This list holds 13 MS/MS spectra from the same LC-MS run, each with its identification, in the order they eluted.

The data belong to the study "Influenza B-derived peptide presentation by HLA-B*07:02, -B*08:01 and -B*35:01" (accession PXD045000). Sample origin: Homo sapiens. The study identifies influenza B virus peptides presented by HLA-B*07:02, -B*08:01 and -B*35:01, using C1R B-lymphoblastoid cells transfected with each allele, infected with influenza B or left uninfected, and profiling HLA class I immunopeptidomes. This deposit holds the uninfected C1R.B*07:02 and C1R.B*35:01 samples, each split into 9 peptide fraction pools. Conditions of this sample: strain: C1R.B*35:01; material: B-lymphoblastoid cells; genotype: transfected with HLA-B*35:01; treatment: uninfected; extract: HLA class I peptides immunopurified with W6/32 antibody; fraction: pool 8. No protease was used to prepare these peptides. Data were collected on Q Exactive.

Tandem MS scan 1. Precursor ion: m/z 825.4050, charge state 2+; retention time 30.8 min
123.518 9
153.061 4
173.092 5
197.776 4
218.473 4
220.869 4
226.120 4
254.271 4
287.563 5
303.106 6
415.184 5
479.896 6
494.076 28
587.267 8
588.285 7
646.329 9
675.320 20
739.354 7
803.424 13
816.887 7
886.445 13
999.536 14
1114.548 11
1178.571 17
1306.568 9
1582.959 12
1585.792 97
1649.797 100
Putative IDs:
#1 ATADLDLM[+15.9949]KSHRFE, probability 0.99
Mods: oxidation on M8; Monoisotopic mass: 1648.7879 Da; Source protein: Anion exchange protein 2 (SLC4A2, P04920); Order not shown by the fragments: A1-T2, A3-D4, L7-M8, H11-E14
Annotation: 1649.797 = precursor, 675.320 = y(5), 1178.571 = y(9), 999.536 = y(8)-CH4SO, 803.424 = y(6), 646.329 = y(10)(2+), 587.267 = b(6), 739.354 = y(12)(2+), 588.285 = y(4), 816.887 = precursor-NH3(2+), 415.184 = internal-ADLD, 173.092 = b(2), 226.120 = b(3)-H2O

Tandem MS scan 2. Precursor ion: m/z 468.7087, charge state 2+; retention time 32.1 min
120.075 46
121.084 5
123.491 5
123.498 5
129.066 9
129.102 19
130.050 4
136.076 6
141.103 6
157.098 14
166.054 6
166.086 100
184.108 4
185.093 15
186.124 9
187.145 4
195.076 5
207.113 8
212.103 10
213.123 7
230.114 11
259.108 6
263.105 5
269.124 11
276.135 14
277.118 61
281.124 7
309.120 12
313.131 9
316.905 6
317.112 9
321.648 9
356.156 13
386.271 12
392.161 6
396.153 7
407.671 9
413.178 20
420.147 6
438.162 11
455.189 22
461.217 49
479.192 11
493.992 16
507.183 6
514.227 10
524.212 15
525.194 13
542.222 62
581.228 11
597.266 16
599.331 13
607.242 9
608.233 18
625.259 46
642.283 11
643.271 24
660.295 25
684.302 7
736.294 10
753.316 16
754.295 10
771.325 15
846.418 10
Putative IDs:
#1 SPNGGETQF, probability 0.98
Mods: none; Monoisotopic mass: 935.3985 Da; Source protein: Sorting nexin-14 (SNX14, Q9Y5W7); Order not shown by the fragments: S1-P2, N3-G4
Annotation: 166.086 = y(1), 542.222 = b(6), 277.118 = y(2)-NH3, 625.259 = b(7)-H2O, 643.271 = b(7), 455.189 = internal-PNGGE, 413.178 = b(5), 753.316 = b(8)-H2O, 524.212 = b(6)-H2O, 771.325 = b(8), 185.093 = b(2), 157.098 = a(2), 276.135 = y(2)-H2O, 356.156 = b(4), 525.194 = b(6)-NH3, 230.114 = internal-TQ, 269.124 = internal-PNG, 754.295 = b(8)-NH3, 212.103 = internal-PN, 514.227 = a(6), 396.153 = b(5)-NH3, 281.124 = b(3)-H2O, 184.108 = internal-PN-CO

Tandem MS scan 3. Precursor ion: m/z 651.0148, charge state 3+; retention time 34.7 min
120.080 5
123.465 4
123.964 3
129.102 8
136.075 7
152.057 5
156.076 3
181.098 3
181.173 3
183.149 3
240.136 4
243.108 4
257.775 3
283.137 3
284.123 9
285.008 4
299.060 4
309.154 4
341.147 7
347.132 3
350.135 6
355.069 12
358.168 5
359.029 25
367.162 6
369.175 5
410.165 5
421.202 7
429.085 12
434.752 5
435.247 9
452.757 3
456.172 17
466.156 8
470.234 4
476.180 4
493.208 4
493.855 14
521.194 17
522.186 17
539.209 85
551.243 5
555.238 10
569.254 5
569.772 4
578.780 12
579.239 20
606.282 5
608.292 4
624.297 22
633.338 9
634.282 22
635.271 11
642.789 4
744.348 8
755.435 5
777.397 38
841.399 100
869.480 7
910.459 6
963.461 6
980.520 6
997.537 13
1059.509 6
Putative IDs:
#1 ATQKVNLNQIPLGRDM[+15.9949]H, probability 0.90
Mods: oxidation on M16; Monoisotopic mass: 1950.0105 Da; Source protein: SPRY domain-containing protein 7 (SPRYD7, Q5W111); Order not shown by the fragments: A1-L7, L12-D15
Annotation: 841.399 = y(7), 777.397 = y(7)-CH4SO, 997.537 = b(9), 284.123 = b(3)-NH3, 435.247 = b(8)(2+), 744.348 = y(6), 421.202 = y(7)(2+), 869.480 = b(8), 980.520 = b(9)-NH3, 755.435 = b(7), 152.057 = y(2)(2+), 470.234 = internal-NLNQ, 156.076 = y(1), 283.137 = b(3)-H2O

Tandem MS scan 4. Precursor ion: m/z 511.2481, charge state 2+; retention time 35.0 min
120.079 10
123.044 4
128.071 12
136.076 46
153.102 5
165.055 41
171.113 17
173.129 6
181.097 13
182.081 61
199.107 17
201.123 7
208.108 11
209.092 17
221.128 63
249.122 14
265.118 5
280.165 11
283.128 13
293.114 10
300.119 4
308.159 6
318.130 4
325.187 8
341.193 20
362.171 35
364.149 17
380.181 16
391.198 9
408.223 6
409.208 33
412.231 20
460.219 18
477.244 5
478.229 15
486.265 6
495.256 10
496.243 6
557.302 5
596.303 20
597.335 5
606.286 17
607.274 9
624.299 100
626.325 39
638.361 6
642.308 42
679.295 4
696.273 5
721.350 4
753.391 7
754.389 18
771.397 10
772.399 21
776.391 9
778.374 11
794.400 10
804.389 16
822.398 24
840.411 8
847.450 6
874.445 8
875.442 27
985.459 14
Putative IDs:
#1 QPVTSEPTY, probability 0.99
Mods: none; Monoisotopic mass: 1020.4764 Da; Source protein: Mediator of DNA damage checkpoint protein 1 (MDC1, Q14676); Order not shown by the fragments: Q1-V3, T4-E6
Annotation: 624.299 = b(6)-H2O, 182.081 = y(1), 136.076 = imm Y, 642.308 = b(6), 362.171 = y(3)-H2O, 409.208 = b(4)-NH3, 822.398 = b(8)-H2O, 171.113 = internal-PT-CO, 199.107 = internal-PT, 209.092 = b(2)-NH3, 380.181 = y(3), 181.097 = internal-PT-H2O, 283.128 = y(2), 208.108 = b(2)-H2O, 495.256 = b(5)-H2O, 325.187 = b(3), 840.411 = b(8), 201.123 = internal-VT, 173.129 = internal-VT-CO, 308.159 = b(3)-NH3, 408.223 = b(4)-H2O, 496.243 = b(5)-NH3, 265.118 = y(2)-H2O, 300.119 = internal-TSE-H2O, 721.350 = b(7)-H2O, 679.295 = y(6)-H2O, 318.130 = internal-TSE

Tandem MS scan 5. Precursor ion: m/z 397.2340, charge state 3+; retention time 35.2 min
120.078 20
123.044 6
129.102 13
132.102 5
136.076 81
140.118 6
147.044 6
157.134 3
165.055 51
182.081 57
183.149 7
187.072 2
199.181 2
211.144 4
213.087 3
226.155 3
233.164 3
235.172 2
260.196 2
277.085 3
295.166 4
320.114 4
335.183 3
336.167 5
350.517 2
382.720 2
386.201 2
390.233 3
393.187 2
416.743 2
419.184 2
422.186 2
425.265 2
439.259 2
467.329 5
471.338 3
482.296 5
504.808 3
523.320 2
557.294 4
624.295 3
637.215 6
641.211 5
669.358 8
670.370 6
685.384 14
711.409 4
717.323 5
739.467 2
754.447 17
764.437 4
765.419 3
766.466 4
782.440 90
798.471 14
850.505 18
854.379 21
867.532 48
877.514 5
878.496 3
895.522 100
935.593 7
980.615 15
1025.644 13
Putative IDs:
#1 LPKKEDALLY, probability 0.99
Mods: none; Monoisotopic mass: 1188.6754 Da; Source protein: Emerin (EMD, P50402); Order not shown by the fragments: L1-P2, E5-D6
Annotation: 895.522 = b(8), 782.440 = b(7), 136.076 = imm Y, 182.081 = y(1), 867.532 = a(8), 754.447 = a(7), 669.358 = internal-PKKEDA, 183.149 = a(2), 467.329 = b(4), 877.514 = b(8)-H2O, 764.437 = b(7)-H2O, 211.144 = b(2), 711.409 = b(6), 295.166 = y(2), 226.155 = internal-PK, 765.419 = b(7)-NH3, 878.496 = b(8)-NH3, 504.808 = b(9)(2+), 382.720 = b(7)-H2O(2+), 187.072 = internal-DA, 439.259 = b(8)-H2O(2+)

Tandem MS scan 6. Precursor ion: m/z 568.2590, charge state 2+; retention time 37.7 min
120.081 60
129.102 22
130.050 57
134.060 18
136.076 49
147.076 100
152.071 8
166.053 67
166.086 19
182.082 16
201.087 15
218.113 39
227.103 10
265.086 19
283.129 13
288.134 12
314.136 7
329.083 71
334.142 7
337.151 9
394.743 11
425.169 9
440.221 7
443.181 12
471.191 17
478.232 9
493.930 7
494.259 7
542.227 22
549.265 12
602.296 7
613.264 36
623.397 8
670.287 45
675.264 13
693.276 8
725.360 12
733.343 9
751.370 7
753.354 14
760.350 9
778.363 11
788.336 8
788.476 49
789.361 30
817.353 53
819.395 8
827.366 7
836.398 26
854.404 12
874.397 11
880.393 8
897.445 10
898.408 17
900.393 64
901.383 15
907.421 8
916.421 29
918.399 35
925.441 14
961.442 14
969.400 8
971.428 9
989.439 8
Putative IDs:
#1 PPM[+15.9949]EAAGFTAQ, probability 0.99
Mods: oxidation on M3; Monoisotopic mass: 1134.5016 Da; Order not shown by the fragments: P1-E4
Annotation: 147.076 = y(1), 900.393 = b(9)-H2O, 120.081 = imm F, 130.050 = y(1)-NH3, 817.353 = b(8), 670.287 = b(7), 218.113 = y(2), 613.264 = b(6), 918.399 = b(9), 789.361 = a(8), 542.227 = b(5), 471.191 = b(4), 201.087 = y(2)-NH3, 925.441 = b(10)-CH4SO, 753.354 = b(8)-CH4SO, 961.442 = a(10), 549.265 = b(6)-CH4SO, 854.404 = b(9)-CH4SO, 971.428 = b(10)-H2O, 478.232 = b(5)-CH4SO, 989.439 = b(10)

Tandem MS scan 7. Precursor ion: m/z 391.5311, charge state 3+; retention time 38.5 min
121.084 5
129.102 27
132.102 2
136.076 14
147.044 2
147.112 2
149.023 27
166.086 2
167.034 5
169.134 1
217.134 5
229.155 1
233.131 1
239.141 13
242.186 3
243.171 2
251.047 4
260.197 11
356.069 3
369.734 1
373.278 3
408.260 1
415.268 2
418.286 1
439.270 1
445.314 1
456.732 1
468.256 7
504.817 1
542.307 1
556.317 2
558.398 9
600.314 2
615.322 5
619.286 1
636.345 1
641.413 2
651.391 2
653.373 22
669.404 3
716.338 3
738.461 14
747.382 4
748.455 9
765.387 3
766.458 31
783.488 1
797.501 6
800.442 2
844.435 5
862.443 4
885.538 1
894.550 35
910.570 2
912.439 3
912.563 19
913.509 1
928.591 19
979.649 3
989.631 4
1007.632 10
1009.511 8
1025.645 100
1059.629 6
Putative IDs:
#1 YPFDRAEKF, probability 0.90
Mods: none; Monoisotopic mass: 1171.5662 Da; Source protein: WASH complex subunit 4 (WASHC4, Q2M389); Order not shown by the fragments: D4-K8
Annotation: 136.076 = imm Y, 1009.511 = y(8), 747.382 = y(6)-H2O, 765.387 = y(6), 166.086 = y(1), 233.131 = a(2), 456.732 = y(7)(2+)
Probably co-isolated: FPVRDGKIKL/3 at m/z 391.58, with 132.102 = y(1), 260.197 = y(2), 373.278 = y(3), 558.398 = y(5), 615.322 = b(5), 800.442 = b(7), 928.591 = y(8), 1025.645 = y(9)

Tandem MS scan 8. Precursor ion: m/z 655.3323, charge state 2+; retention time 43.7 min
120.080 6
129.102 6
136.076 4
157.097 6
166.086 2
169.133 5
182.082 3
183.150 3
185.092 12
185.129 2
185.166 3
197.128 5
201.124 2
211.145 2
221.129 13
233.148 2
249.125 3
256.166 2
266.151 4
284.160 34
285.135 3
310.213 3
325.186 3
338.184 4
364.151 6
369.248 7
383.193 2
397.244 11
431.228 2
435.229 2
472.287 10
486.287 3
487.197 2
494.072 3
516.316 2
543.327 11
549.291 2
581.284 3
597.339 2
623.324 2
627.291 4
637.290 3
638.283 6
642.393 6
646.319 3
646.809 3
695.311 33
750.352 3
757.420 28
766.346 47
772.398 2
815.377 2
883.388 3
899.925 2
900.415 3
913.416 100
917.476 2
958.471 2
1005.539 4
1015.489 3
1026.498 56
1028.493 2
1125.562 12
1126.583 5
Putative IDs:
#1 SPVIFAGGQDRY, probability 0.99
Mods: none; Monoisotopic mass: 1308.6463 Da; Source protein: Poly(rC)-binding protein 2 (PCBP2, Q15366); Order not shown by the fragments: S1-P2, G8-D10
Annotation: 913.416 = y(8), 1026.498 = y(9), 766.346 = y(7), 284.160 = b(3), 695.311 = y(6), 1125.562 = y(10), 185.092 = b(2), 397.244 = b(4), 369.248 = a(4), 157.097 = a(2), 638.283 = y(5), 120.080 = imm F, 197.128 = internal-PV, 169.133 = internal-PV-CO, 266.151 = b(3)-H2O, 338.184 = y(2), 136.076 = imm Y, 310.213 = internal-PVI, 646.319 = precursor-H2O(2+), 182.082 = y(1), 597.339 = b(6)-H2O, 256.166 = a(3)

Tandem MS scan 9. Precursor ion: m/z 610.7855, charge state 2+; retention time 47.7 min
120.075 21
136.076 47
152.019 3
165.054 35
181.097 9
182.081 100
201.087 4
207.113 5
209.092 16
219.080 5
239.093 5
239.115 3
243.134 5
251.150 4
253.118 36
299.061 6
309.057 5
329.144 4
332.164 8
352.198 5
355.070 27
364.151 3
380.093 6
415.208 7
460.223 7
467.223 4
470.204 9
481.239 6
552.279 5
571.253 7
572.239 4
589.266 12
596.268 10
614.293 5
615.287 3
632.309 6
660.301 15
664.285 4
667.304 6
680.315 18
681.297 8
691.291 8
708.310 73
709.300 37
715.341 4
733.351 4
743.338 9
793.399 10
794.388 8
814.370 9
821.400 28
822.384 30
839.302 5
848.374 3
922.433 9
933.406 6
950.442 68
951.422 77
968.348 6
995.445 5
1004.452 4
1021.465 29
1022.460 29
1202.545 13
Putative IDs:
#1 QPFDTHLEAY, probability 0.99
Mods: none; Monoisotopic mass: 1219.5510 Da; Source protein: Mediator of DNA damage checkpoint protein 1 (MDC1, Q14676); Order not shown by the fragments: Q1-P2, H6-E8
Annotation: 182.081 = y(1), 951.422 = b(8)-NH3, 708.310 = b(6)-H2O, 950.442 = b(8)-H2O, 136.076 = imm Y, 709.300 = b(6)-NH3, 253.118 = y(2), 822.384 = b(7)-NH3, 1022.460 = b(9)-NH3, 1021.465 = b(9)-H2O, 821.400 = b(7)-H2O, 209.092 = b(2)-NH3, 589.266 = b(5), 470.204 = b(4)-H2O, 571.253 = b(5)-H2O, 481.239 = internal-THLE, 632.309 = y(5), 995.445 = y(8), 614.293 = y(5)-H2O, 243.134 = internal-LE, 352.198 = internal-THL, 467.223 = internal-DTHL, 572.239 = b(5)-NH3, 733.351 = y(6), 201.087 = internal-EA, 251.150 = internal-HL, 715.341 = y(6)-H2O, 848.374 = y(7), 239.115 = internal-TH, 364.151 = y(3)-H2O

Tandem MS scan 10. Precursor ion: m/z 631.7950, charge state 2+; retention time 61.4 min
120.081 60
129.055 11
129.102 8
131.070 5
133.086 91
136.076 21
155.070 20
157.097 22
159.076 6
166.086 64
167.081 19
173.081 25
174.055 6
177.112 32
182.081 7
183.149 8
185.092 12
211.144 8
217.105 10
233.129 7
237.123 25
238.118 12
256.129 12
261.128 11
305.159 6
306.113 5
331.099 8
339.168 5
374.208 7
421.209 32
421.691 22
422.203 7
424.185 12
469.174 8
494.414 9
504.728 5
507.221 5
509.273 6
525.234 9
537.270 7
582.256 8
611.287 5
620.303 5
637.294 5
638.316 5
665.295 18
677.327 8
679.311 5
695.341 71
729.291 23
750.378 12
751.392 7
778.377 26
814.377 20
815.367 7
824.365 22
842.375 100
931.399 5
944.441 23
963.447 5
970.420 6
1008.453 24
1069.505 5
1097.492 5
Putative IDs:
#1 LPYYTGM[+15.9949]PSAF, probability 0.98
Mods: oxidation on M7; Monoisotopic mass: 1261.5689 Da; Source protein: Ubiquitin-associated protein 2 (UBAP2, Q5T6F2); Order not shown by the fragments: L1-P2, P8-S9
Annotation: 842.375 = b(7), 695.341 = b(6), 166.086 = y(1), 120.081 = imm F, 421.209 = y(4), 778.377 = b(7)-CH4SO, 237.123 = y(2), 1008.453 = b(9)-H2O, 729.291 = internal-PYYTGM[+15.9949], 157.097 = internal-PS-CO, 824.365 = b(7)-H2O, 136.076 = imm Y, 814.377 = a(7), 167.081 = internal-PS-H2O, 185.092 = internal-PS, 424.185 = internal-PYY, 238.118 = internal-PSA-H2O, 256.129 = internal-PSA, 525.234 = internal-PYYT, 582.256 = internal-PYYTG, 469.174 = internal-YTGM[+15.9949], 211.144 = b(2), 677.327 = b(6)-H2O, 183.149 = a(2), 374.208 = b(3), 537.270 = b(4), 159.076 = internal-TG, 509.273 = a(4), 1069.505 = a(10), 620.303 = b(5)-H2O, 638.316 = b(5), 1097.492 = b(10), 306.113 = internal-TGM[+15.9949]

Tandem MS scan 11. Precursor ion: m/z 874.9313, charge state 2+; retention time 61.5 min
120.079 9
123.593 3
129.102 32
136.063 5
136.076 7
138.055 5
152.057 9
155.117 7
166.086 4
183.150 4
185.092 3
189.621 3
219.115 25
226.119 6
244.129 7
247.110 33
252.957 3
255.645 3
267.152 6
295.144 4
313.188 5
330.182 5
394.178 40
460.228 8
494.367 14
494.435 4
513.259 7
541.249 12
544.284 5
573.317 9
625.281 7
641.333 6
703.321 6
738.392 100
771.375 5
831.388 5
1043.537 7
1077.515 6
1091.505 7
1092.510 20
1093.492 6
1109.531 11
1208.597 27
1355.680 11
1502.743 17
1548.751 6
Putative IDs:
#1 M[+15.9949]VFFVQNEPPHQIF, probability 0.90
Mods: oxidation on M1; Monoisotopic mass: 1747.8392 Da; Order not shown by the fragments: M1-V2, Q6-E8, H11-I13
Annotation: 738.392 = y(6), 394.178 = b(3), 247.110 = b(2), 1208.597 = y(10), 219.115 = a(2), 1092.510 = y(9)-NH3, 1502.743 = y(12), 541.249 = b(4), 1109.531 = y(9), 1355.680 = y(11), 120.079 = imm F, 573.317 = internal-PPHQI, 460.228 = internal-PPHQ, 1091.505 = b(9)-NH3, 641.333 = y(5), 544.284 = y(4), 330.182 = b(3)-CH4SO, 295.144 = internal-FF, 166.086 = y(1)

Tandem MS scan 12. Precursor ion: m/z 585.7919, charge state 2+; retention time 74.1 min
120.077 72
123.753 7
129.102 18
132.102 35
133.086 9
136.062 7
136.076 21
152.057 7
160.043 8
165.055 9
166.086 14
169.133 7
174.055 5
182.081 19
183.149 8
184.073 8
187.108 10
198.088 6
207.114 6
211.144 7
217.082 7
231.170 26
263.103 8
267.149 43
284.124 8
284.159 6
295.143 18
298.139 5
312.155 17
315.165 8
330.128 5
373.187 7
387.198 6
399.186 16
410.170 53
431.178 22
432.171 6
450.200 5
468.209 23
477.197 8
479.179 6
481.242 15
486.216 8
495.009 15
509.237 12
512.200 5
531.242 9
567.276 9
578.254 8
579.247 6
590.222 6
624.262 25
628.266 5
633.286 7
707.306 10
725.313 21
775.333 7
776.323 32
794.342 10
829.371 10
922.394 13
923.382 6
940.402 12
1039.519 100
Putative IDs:
#1 FFDVDTSQVL, probability 0.99
Mods: none; Monoisotopic mass: 1169.5605 Da; Source protein: Protein YIPF2 (YIPF2, Q9BWQ6); Order not shown by the fragments: S7-Q8
Annotation: 410.170 = b(3), 267.149 = a(2), 132.102 = y(1), 231.170 = y(2), 624.262 = b(5), 431.178 = internal-DVDT, 725.313 = b(6), 295.143 = b(2), 481.242 = a(4), 922.394 = b(8)-H2O, 940.402 = b(8), 509.237 = b(4), 707.306 = b(6)-H2O, 794.342 = b(7)-H2O, 477.197 = internal-FDVD, 315.165 = internal-SQV, 432.171 = internal-DTSQ, 923.382 = b(8)-NH3, 330.128 = internal-DVD

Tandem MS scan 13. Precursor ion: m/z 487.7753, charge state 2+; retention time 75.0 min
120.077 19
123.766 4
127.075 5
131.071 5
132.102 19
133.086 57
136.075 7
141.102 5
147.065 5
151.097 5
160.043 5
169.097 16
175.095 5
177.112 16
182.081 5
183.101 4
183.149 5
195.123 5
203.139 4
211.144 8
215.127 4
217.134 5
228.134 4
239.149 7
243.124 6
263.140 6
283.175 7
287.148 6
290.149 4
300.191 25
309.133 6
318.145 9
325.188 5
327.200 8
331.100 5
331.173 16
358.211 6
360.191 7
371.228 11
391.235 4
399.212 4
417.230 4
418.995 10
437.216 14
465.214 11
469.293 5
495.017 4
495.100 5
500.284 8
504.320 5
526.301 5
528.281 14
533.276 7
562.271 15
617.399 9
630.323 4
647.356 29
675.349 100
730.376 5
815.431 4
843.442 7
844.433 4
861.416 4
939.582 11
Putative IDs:
#1 FPGYPLPAL, probability 0.99
Mods: none; Monoisotopic mass: 973.5273 Da; Source protein: Zinc finger protein 48 (ZNF48, Q96MX3); Order not shown by the fragments: F1-Y4
Annotation: 675.349 = b(6), 647.356 = a(6), 300.191 = y(3), 132.102 = y(1), 562.271 = b(5), 437.216 = a(4), 528.281 = internal-PGYPL, 465.214 = b(4), 318.145 = internal-PGY, 136.075 = imm Y, 843.442 = b(8), 217.134 = a(2), 203.139 = y(2)